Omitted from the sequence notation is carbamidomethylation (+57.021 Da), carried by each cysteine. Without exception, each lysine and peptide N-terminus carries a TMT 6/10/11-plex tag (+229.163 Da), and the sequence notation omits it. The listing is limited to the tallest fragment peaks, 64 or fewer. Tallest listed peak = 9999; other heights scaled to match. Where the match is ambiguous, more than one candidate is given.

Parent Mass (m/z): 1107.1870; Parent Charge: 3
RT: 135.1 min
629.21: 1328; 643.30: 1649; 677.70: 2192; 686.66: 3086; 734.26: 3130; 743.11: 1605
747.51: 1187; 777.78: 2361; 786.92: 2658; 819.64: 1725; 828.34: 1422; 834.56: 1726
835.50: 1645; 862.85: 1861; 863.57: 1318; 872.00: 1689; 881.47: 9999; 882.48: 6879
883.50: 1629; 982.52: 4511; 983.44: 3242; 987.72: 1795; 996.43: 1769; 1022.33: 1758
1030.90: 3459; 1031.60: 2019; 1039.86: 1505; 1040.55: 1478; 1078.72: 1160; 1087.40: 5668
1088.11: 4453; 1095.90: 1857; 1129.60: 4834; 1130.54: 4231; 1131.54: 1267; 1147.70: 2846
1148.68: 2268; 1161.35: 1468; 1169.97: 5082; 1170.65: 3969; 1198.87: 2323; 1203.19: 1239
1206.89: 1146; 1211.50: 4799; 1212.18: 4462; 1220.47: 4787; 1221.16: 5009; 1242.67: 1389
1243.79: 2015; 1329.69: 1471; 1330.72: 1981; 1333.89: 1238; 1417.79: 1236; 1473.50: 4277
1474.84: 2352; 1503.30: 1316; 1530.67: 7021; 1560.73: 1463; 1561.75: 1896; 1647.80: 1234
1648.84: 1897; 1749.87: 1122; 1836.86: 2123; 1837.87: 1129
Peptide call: SPVSFSPTDHSLSTSSGSSIFTPEYDDSR - 0.99
Molecular formula: C140[13C]4H216N35[15N]O54; Calculated monoisotopic mass: 3318.5367 Da; Precursor mass error: +0.7 ppm; Bonds covered: 12 of 28; From protein: Mitogen-activated protein kinase kinase kinase 2 (MAP3K2, Q9Y2U5); Protein positions: 297-325; Precursor neutral mass: 3318.539 Da; Residues the ladder does not order: S1-F5, P7-D9, H10-S11, S13-T14, S16-S18, P23-R29
Fragment annotation:
- 881.47: y7
- 882.48: y7 isotope
- 1087.40: y20++
- 1169.97: b21++
- 1129.60: y9
- 1220.47: b22++
- 982.52: y8
- 1130.54: y9 isotope
- 983.44: y8 isotope
- 686.66: b11++
- 1147.70: b9
- 1148.68: b9 isotope
- 1243.79: y23++
- 834.56: b6
- 743.11: b12++
- 1039.86: b19++
- 1329.69: y11
- 1560.73: y14
- 1242.67: y10
- 1647.80: y15
- 747.51: b5

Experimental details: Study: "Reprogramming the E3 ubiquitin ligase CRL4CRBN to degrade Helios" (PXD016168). Sample: Homo sapiens. Conditions of this sample: run type: fraction series; strain: Jurkat; material: cells; health: T-cell acute lymphoblastic leukemia cell line; time: 4 hours; tmt channels: vehicle (DMSO) x3, ALV1 1 µM, ALV2 1 µM; fraction: 18. Proteolysis: trypsin. Instrument and fragmentation method: Orbitrap Fusion Lumos, CID. Fragment tolerance: 0.5 m/z.